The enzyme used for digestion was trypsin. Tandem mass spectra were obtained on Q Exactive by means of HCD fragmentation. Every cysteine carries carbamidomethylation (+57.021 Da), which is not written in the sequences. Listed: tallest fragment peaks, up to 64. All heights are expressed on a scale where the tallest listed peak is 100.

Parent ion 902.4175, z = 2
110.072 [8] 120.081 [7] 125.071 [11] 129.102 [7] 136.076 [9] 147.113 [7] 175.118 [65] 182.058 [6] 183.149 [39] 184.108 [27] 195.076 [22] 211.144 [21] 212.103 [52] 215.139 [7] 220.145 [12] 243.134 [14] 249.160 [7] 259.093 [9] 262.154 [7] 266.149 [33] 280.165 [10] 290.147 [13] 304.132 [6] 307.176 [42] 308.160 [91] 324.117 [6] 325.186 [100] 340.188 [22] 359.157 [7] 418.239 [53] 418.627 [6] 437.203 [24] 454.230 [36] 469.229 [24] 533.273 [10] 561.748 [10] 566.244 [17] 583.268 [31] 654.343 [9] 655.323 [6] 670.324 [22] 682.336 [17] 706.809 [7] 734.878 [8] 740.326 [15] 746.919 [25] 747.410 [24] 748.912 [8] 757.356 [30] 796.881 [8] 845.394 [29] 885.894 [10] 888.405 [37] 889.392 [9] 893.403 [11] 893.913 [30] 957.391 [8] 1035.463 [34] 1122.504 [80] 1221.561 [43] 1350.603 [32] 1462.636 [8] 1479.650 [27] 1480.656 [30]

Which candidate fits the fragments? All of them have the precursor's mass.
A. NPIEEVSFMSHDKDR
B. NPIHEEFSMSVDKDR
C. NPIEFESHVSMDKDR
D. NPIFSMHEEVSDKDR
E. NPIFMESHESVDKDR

NPIEEVSFMSHDKDR, listed as A.

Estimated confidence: 99%
Peak assignments:
- immonium H, 110.07
- immonium F, 120.08
- y1, 175.12
- internal-PI-CO, 183.15
- a2, 184.11
- b2-NH3, 195.08
- internal-PI, 211.14
- b2, 212.10
- internal-IE-CO, 215.14
- internal-IE, 243.13
- internal-EE, 259.09
- y2, 290.15
- b3-H2O, 307.18
- b3-NH3, 308.16
- b3, 325.19
- internal-PIE, 340.19
- internal-DKD, 359.16
- y3, 418.24
- b4-NH3, 437.20
- b4, 454.23
- internal-PIEE, 469.23
- y4, 533.27
- y9^2, 561.75
- b5-NH3, 566.24
- b5, 583.27
- a6, 654.34
- internal-PIEEVS, 655.32
- y5, 670.32
- b6, 682.34
- y12^2, 740.33
- y6, 757.36
- y14^2, 845.39
- y7, 888.41
- precursor-H2O^2, 893.40
- precursor-NH3^2, 893.91
- y8, 1035.46
- y9, 1122.50
- y10, 1221.56
- y11, 1350.60
- y12-NH3, 1462.64
- y12, 1479.65
- y12 M+1, 1480.66